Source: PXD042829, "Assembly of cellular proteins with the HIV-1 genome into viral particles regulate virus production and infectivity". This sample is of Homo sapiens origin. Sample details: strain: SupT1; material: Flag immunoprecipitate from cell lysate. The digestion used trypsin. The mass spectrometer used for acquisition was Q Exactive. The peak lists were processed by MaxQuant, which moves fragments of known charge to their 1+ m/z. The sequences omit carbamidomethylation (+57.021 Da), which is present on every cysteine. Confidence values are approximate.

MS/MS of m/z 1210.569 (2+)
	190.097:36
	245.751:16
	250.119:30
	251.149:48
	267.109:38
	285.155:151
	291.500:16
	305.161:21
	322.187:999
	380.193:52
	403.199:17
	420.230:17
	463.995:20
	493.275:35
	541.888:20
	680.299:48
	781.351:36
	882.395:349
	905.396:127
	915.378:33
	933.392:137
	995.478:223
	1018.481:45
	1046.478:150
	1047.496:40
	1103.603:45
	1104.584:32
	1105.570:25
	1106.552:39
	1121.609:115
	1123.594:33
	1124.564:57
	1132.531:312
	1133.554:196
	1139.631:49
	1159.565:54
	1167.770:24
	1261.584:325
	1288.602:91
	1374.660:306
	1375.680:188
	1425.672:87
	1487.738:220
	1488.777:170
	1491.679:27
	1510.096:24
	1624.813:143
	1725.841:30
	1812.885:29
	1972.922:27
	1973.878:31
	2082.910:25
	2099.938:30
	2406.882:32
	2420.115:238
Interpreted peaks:
y2 322.187
y5 680.299
y6 781.351
y7 882.395
y8 995.478
y9 1132.531
y10 1261.584
y11 1374.660
y12 1487.738
y13 1624.813
y14 1725.841
y15 1812.885
y16 1972.922
b3 285.155
b8 933.392
b9 1046.478
b10 1159.565
b11 1288.602
b12 1425.672
y2-NH3 305.161
b8-H2O 915.378
a8 905.396
a9 1018.481
parent 2420.115
int. HL 251.149
int. EH 267.109
int. LEH 380.193
int. HLLE 493.275
Likeliest peptide: VANYCSTHLLEHITTNEDFR
Match confidence: 0.99
Not ruled out: none close
Modified residues: only the fixed ones
Calculated monoisotopic mass: 2419.1227 Da
Intensity explained: 76%
Backbone bonds with an ion: 14 of 19
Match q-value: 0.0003
Source protein: Protein phosphatase 1B (PPM1B, O75688)
Location: 67-86
Taxon: Homo sapiens
Neutral mass: 2419.123 Da